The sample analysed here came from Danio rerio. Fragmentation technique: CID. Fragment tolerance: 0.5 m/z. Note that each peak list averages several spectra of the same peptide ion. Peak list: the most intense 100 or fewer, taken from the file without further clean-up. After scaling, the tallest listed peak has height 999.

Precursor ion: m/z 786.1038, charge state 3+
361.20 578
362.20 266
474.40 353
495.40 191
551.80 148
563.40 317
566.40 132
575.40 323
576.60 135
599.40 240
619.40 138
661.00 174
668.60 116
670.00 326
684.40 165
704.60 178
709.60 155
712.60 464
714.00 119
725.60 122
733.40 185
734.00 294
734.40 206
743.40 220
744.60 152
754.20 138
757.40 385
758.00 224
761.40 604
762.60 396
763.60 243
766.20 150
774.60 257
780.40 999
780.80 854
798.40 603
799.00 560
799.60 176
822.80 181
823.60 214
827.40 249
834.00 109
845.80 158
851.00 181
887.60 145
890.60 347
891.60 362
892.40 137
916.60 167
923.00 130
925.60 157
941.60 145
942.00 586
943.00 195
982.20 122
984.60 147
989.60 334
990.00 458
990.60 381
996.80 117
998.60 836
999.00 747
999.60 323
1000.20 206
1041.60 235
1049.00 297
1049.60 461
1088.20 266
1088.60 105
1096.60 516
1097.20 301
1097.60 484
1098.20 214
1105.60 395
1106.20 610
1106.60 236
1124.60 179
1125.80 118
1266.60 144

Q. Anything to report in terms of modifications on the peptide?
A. None.

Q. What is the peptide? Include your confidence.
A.
* IAVAAASKPSVEITQEGETLTIK	near certain, 99%

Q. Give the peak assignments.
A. y_3 = 361.20, y_4 = 474.40, b_7-H2O = 566.40, y_5 = 575.40, y_5+i = 576.60, b_13(2+) = 619.40, b_14(2+) = 670.00, y_6 = 704.60, b_8 = 712.60, b_15(2+) = 734.00, y_7 = 761.40, y_14(2+) = 774.60, precursor-H2O(3+) = 780.40, b_16(2+) = 798.40, y_8 = 890.60, b_18(2+) = 891.60, b_19(2+) = 942.00, b_20(2+) = 998.60, b_21(2+) = 1049.00, b_22(2+) = 1105.60, b_12 = 1124.60

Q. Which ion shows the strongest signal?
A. m/z 780.40 = precursor-H2O(3+); the whole peptide after loss of water.

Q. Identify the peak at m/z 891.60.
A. Peak at m/z 891.60, assigned b_18(2+): the first 18 residues (IAVAAASKPSVEITQEGE), charge 2+.

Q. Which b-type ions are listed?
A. b8, b12, b13, b14, b15, b16, b18, b19, b20, b21 and b22.